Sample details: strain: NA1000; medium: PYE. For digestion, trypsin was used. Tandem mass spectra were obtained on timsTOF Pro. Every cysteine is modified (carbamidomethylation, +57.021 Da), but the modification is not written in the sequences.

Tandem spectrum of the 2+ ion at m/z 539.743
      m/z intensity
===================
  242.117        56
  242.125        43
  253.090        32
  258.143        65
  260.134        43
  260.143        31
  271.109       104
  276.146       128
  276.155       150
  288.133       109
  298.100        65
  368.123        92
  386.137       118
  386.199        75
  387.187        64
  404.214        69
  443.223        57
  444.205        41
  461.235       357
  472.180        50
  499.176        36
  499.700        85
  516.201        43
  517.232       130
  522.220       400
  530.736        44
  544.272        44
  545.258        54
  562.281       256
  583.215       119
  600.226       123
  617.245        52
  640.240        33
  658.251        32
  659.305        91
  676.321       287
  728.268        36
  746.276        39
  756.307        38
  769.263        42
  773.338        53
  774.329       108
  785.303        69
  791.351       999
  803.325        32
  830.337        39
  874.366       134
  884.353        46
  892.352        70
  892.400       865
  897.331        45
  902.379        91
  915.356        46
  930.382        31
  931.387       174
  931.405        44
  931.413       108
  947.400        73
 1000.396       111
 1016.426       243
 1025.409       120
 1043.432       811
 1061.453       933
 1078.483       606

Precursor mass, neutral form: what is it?
1077.471 Da, the result of (m/z minus 1.00728) times 2.

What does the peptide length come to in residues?
Length: 9 residues.

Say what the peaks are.
258.143	y2-H2O+
276.155	y2+
288.133	b2+
386.199	y3-H2O+
387.187	y3-NH3+
404.214	y3+
443.223	y4-H2O+
444.205	y4-NH3+
461.235	y4+
530.736	p-H2O++
544.272	y5-H2O+
545.258	y5-NH3+
562.281	y5+
658.251	b6-NH3+
659.305	y6-NH3+
676.321	y6+
773.338	y7-H2O+
774.329	y7-NH3+
791.351	y7+
803.325	b7+
892.400	y8+
1078.483	p+

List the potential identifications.
WTDNTGQEK
Est. probability: 0.99